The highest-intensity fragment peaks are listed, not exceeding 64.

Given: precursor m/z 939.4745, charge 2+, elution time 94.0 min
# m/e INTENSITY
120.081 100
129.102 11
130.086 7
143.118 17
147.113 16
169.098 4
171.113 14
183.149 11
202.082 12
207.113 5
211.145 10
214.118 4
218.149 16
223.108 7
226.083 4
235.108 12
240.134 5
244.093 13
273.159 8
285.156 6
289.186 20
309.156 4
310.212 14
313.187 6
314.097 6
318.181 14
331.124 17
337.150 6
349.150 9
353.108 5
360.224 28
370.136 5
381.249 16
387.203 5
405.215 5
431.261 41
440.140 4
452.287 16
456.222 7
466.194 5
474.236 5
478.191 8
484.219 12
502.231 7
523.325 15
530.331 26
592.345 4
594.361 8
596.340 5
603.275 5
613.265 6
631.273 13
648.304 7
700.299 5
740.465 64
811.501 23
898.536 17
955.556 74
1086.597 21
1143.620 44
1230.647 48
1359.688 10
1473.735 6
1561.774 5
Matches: {"GLFSNESGMGSAPIVAAAAK": "99%"}
PTMs: none; Calculated mass: 1876.9353 Da; Explained intensity: 88%; Residues the ladder does not order: G1-L2, P13-I14
Explained peaks: 120.081 is imm(F); 129.102 is y1-H2O; 130.086 is y1-NH3; 143.118 is a2; 147.113 is y1; 169.098 is internal AP; 171.113 is b2; 183.149 is internal PI-CO; 202.082 is internal SN; 207.113 is internal FS-CO; 211.145 is internal PI; 214.118 is internal AAA; 218.149 is y2; 226.083 is internal NE-H2O; 235.108 is internal FS; 244.093 is internal NE; 285.156 is internal AAAA; 289.186 is y3; 310.212 is internal PIV; 313.187 is internal VAAA; 318.181 is b3; 331.124 is internal SNE; 349.150 is internal FSN; 360.224 is y4; 381.249 is internal APIV; 387.203 is b4-H2O; 405.215 is b4; 431.261 is y5; 452.287 is internal PIVAA; 478.191 is internal FSNE; 502.231 is b5-NH3; 523.325 is internal PIVAAA; 530.331 is y6; 631.273 is b6-NH3; 648.304 is b6; 740.465 is y8; 811.501 is y9; 898.536 is y10; 955.556 is y11; 1086.597 is y12; 1143.620 is y13; 1230.647 is y14; 1359.688 is y15; 1473.735 is y16

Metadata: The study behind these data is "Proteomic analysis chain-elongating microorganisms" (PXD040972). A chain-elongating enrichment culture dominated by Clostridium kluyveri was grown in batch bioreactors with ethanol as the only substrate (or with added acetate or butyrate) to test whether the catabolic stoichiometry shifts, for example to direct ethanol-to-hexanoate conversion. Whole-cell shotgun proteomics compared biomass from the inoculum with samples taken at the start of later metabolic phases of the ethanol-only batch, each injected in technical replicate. The sample: organism: Clostridium kluyveri-dominated enrichment culture; material: cell pellet; medium: mineral medium. Proteins were proteolysed with trypsin. Measured on Q Exactive (HCD).